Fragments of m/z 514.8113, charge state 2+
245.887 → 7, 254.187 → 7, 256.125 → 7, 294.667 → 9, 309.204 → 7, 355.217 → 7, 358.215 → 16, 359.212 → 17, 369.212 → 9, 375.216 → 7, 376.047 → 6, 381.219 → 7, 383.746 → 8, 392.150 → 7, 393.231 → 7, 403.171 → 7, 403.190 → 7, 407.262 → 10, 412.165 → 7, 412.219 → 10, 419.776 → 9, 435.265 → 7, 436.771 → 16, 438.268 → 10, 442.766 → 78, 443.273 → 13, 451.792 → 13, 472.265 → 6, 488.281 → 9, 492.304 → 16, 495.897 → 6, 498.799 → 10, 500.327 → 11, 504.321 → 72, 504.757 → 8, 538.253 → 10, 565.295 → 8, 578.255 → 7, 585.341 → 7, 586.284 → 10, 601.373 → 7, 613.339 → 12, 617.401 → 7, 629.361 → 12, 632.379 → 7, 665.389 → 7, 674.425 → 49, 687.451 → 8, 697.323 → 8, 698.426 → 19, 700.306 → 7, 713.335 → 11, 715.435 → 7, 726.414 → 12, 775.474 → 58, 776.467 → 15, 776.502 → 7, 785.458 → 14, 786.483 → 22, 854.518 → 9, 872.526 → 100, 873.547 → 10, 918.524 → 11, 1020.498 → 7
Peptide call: [+57.0215]-VPTGLPFIK, 90%
Modified residues: carbamidomethylation on the N-terminus | Theoretical neutral mass: 1027.6066 Da | Precursor error: +1.4 ppm | Cleavages seen: 6 of 8 | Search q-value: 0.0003 | From protein: Protein-S-isoprenylcysteine O-methyltransferase (ICMT, O60725) | Observed mass: 1027.608 Da | Order not fixed by the main ion series: F7-K9
Labelled peaks: y8 = 872.526, y4 = 504.321, y7 = 775.474, y6 = 674.425, y8^2 = 436.771, int. LPF = 358.215, int. PTGLPF = 613.339, y3 = 407.262, b4 = 412.219, int. PTGL = 369.212, y8-H2O = 854.518, y5 = 617.401, y5^2 = 309.204

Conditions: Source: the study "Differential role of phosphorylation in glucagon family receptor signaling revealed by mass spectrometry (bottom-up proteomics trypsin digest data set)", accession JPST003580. The sample is from Homo sapiens. The study asks which C-terminal tail residues of glucagon-family class B1 GPCRs (GCGR, GIPR, GLP-1R) become phosphorylated after agonist stimulation. In this bottom-up dataset, HEK293-derived cells transiently expressing FLAG-tagged GCGR or GIPR were stimulated for 10 min with 1 µM native peptide agonist or DMSO vehicle. In a further GCGR experiment, cells were treated with a biotinylated agonist or antagonist and the receptor was enriched on streptavidin. Receptors were immunoprecipitated or enriched and digested with trypsin for phosphopeptide quantification. Sample conditions: strain: FreeStyle 293-F; material: cells; treatment: vehicle (DMSO); time: 10 min. The digesting enzyme was trypsin.